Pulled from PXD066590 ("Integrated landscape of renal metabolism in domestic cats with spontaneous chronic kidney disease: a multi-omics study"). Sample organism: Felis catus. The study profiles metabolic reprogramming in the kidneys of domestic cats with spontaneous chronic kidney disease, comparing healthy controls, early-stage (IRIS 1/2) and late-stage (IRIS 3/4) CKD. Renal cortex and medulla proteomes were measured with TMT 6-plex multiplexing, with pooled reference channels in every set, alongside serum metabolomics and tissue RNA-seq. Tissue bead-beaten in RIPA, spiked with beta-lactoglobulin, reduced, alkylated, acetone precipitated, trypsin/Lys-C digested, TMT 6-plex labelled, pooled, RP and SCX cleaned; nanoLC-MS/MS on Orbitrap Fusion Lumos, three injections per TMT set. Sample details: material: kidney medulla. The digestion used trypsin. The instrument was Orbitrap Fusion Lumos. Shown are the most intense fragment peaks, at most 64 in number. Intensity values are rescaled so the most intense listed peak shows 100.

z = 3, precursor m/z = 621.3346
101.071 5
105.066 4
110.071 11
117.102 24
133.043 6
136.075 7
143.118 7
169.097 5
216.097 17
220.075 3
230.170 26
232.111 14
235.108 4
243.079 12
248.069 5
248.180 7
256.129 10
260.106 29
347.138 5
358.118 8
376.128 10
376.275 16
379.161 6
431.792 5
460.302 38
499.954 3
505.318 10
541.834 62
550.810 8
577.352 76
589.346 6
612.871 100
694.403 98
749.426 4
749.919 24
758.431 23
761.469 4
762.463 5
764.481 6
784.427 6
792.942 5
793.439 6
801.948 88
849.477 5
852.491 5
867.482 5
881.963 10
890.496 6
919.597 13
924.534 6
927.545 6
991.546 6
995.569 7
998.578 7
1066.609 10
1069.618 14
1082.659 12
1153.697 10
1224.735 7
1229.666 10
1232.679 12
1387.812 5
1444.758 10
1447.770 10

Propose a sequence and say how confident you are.
VC[+57.0215]SQYAAYGK[+229.1629]EK[+229.1629] (99%)

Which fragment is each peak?
101.071 = immonium Q, 133.043 = immonium C(cam), 136.075 = immonium Y, 216.097 = int(SQ), 220.075 = int(C[+57.0215]S-CO), 230.170 = cleaved tag, 232.111 = a2, 235.108 = int(YA), 248.069 = int(C[+57.0215]S), 260.106 = b2, 347.138 = b3, 358.118 = int(C[+57.0215]SQ-H2O), 376.128 = int(C[+57.0215]SQ), 376.275 = y1, 379.161 = int(SQY), 431.792 = y3²⁺, 460.302 = y4²⁺, 505.318 = y2, 541.834 = y5²⁺, 577.352 = y6²⁺, 612.871 = y7²⁺, 694.403 = y8²⁺, 749.426 = y9-H2O²⁺, 749.919 = y9-NH3²⁺, 758.431 = y9²⁺, 792.942 = y10-H2O²⁺, 793.439 = y10-NH3²⁺, 801.948 = y10²⁺, 881.963 = y11²⁺, 919.597 = y4, 1082.659 = y5, 1153.697 = y6, 1224.735 = y7

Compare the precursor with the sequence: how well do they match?
Calculated m/z 621.3343 implies an error of +0.5 ppm.

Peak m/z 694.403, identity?
Peak at m/z 694.403, assigned y8²⁺: the last 8 residues (YAAYGKEK), charge 2+.